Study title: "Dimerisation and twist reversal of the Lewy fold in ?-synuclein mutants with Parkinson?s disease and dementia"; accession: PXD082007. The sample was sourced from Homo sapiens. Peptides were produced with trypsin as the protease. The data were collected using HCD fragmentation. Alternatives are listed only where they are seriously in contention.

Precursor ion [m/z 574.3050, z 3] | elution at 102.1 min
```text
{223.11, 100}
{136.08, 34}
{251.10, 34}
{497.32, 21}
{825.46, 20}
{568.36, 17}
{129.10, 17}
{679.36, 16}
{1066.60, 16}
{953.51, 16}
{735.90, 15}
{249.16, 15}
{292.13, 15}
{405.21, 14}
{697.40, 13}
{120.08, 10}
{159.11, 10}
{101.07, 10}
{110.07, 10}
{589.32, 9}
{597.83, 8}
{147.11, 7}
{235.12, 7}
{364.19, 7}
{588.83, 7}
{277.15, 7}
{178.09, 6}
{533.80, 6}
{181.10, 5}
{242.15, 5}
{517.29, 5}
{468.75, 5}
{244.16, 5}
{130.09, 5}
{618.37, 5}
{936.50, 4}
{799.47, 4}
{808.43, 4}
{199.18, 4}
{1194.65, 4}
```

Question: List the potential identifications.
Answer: SYLYQLQQEAPRPK
P(correct): 99%
Runners-up: n/a

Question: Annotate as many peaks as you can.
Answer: imm. Q 101.07, y1-H2O 129.10, y1-NH3 130.09, imm. Y 136.08, y1 147.11, a2 223.11, int(QL) 242.15, y2 244.16, y4++ 249.16, b2 251.10, int(YL) 277.15, int(YQ) 292.13, b3 364.19, int(LYQ) 405.21, y4 497.32, y9++ 533.80, y5 568.36, y10-H2O++ 588.83, y10-NH3++ 589.32, y10++ 597.83, y11++ 679.36, y6 697.40, y12++ 735.90, y7-NH3 808.43, y7 825.46, y8 953.51, y9 1066.60, y10 1194.65

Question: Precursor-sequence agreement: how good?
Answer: theoretical_mz=574.3054; error=-0.7 ppm.

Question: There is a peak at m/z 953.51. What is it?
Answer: What appears at m/z 953.51 is y8, namely the last 8 residues (QQEAPRPK), charge 1+.

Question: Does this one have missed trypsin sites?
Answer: No, none.

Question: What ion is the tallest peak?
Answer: The ion a2 gives the peak at m/z 223.11; it corresponds to the first 2 residues (SY), charge 1+, minus CO.